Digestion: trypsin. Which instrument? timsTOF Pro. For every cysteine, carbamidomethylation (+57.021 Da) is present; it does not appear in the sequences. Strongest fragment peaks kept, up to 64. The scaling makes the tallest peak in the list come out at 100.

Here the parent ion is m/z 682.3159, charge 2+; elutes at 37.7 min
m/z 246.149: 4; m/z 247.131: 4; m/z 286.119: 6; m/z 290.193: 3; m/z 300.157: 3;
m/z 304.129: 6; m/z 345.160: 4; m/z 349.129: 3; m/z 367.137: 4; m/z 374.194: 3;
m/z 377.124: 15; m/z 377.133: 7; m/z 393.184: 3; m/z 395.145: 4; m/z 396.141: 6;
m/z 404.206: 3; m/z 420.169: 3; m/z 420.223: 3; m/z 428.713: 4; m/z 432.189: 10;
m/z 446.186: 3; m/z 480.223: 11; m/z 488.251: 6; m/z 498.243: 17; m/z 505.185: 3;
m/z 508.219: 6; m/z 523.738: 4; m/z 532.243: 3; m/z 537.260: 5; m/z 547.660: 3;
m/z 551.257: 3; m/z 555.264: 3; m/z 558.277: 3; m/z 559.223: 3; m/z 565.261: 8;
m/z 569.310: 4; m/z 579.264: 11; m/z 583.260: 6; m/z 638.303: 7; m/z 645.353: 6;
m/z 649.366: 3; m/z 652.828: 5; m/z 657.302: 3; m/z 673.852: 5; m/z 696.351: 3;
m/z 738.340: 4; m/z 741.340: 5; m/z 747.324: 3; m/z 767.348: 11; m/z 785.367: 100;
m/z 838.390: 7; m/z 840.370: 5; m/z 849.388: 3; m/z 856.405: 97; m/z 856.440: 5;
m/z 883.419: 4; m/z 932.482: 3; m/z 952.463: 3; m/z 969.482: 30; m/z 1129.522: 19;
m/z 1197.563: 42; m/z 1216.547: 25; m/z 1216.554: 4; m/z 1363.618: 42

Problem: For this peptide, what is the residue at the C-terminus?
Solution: Arginine (R)

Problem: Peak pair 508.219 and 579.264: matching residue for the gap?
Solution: Observed 71.045, residue mass 71.037, matched to alanine (A).

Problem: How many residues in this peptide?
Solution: The peptide has 11 residues.

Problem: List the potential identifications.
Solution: FSCLAWTHDAR [99%]

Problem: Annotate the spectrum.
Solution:
785.367: y6
856.405: y7
1363.618: parent
969.482: y8
1129.522: y9
498.243: y4
377.124: b3-H2O
480.223: y4-H2O
579.264: b5
767.348: y6-H2O
432.189: int(SCLA)
565.261: y9^2+
838.390: y7-H2O
508.219: b4
428.713: y7^2+
1216.554: y10
395.145: b3
345.160: int(CLA)
367.137: a3
393.184: y6^2+
747.324: b6-H2O
952.463: y8-NH3

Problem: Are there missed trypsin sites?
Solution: Zero missed sites.